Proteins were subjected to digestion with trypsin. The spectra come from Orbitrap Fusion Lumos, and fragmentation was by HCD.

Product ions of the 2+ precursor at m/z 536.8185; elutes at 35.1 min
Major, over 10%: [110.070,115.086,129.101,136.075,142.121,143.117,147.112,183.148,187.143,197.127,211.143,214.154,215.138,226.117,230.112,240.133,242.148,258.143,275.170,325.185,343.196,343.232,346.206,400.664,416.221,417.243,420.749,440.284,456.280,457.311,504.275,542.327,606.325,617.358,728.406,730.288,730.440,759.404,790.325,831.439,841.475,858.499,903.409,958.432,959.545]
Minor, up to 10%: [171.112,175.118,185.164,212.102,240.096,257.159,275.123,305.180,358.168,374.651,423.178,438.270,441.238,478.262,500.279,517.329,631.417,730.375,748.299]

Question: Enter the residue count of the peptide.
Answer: Residues: 10.

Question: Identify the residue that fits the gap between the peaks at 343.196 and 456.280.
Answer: Peak-to-peak difference 113.084; matches leucine or isoleucine (L/I), residue mass 113.084.

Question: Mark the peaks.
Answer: 147.112 -> y1 +K, 275.170 -> y2 +Q, 346.206 -> y3 +A, 417.243 -> y4 +A, 504.275 -> y5 +S, 617.358 -> y6 +I, 730.440 -> y7 +L, 858.499 -> y8 +Q, 959.545 -> y9 +T, 215.138 -> b2 +LT, 343.196 -> b3 +Q, 456.280 -> b4 +L, 129.101 -> y1-H2O, 257.159 -> y2-H2O, 258.143 -> y2-NH3, 841.475 -> y8-NH3, 420.749 -> y8-H2O++, 197.127 -> b2-H2O, 325.185 -> b3-H2O, 438.270 -> b4-H2O, 187.143 -> a2, 212.102 -> int. TQ-H2O, 214.154 -> int. QL-CO, 230.112 -> int. TQ, 242.148 -> int. QL, 358.168 -> int. SAAQ

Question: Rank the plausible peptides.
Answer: LTQLISAAQK (0.99)

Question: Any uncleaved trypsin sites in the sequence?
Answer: Missed sites: 0.

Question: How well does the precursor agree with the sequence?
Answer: Against the calculated m/z of 536.8217, the error is -5.9 ppm.

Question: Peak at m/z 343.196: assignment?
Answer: What appears at m/z 343.196 is b3, namely the first 3 residues (LTQ), charge 1+.

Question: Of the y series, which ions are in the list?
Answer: y1, y2, y3, y4, y5, y6, y7, y8 and y9.